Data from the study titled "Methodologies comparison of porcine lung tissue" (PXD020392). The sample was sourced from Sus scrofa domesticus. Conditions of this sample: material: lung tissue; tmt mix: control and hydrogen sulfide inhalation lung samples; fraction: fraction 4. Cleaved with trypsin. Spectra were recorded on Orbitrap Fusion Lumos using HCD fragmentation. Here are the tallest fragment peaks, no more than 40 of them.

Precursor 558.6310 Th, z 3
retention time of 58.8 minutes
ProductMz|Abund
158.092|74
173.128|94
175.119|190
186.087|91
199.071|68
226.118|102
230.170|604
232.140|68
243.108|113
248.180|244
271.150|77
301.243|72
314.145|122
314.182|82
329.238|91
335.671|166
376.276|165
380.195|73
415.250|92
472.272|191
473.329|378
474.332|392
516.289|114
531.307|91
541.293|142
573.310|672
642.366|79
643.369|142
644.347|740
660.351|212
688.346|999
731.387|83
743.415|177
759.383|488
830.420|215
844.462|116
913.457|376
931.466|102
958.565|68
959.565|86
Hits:
1) (tmt)-GQGSEAATVAGGQVGR [99%]
Mods: a TMT 6/10/11-plex tag on the N-terminus
Formula: C65[13C]4H117N22[15N]O25
Theoretical neutral mass: 1672.8696 Da
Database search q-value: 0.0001
Precursor neutral mass: 1672.871 Da
Residues the ladder does not order: G1-Q2, S4-E5, G12-V14
Explained peaks: 158.092 y1-NH3, 175.119 y1, 186.087 int(QG), 230.170 tag ion, 232.140 y2, 243.108 int(GGQ), 314.145 int(AGGQ), 314.182 y3-NH3, 415.250 b2, 472.272 b3, 516.289 y5, 541.293 b4-H2O, 573.310 y6, 644.347 y7, 660.351 a5, 688.346 b5, 731.387 a6, 743.415 y8, 759.383 b6, 830.420 b7, 844.462 y9, 913.457 b8-H2O, 931.466 b8